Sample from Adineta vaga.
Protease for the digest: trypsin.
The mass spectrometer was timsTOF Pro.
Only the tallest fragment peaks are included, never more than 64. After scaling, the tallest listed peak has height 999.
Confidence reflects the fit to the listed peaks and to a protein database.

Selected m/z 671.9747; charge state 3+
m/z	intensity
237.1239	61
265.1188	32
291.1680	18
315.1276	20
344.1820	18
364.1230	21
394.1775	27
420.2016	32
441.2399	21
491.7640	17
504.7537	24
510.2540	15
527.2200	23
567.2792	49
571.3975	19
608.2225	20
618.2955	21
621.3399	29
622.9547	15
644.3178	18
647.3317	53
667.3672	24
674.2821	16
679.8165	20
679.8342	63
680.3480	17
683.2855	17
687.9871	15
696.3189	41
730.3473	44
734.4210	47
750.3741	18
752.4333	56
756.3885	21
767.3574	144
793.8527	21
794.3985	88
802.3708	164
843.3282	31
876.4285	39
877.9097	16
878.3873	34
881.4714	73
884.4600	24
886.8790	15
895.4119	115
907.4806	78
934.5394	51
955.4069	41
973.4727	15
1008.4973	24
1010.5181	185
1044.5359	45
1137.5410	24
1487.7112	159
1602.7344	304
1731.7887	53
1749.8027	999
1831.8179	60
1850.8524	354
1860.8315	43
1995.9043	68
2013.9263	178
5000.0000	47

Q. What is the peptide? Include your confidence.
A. YTFDEAQDHIFNLMNR - 99%

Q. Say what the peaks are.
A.
1749.8027: y14
1850.8524: y15
1602.7344: y13
2013.9263: prec
1487.7112: y12
794.3985: y6
907.4806: y7
679.8342: y11^2
237.1239: a2
647.3317: y5
1731.7887: y14-H2O
1044.5359: y8
265.1188: b2
420.2016: y3
394.1775: b3-H2O
527.2200: b4
315.1276: internal AQD
644.3178: y10^2

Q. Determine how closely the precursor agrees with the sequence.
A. Calc. m/z 671.9756, error -1.4 ppm.

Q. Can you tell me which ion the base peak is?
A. It is y14 at m/z 1749.8027: the last 14 residues (FDEAQDHIFNLMNR), charge 1+.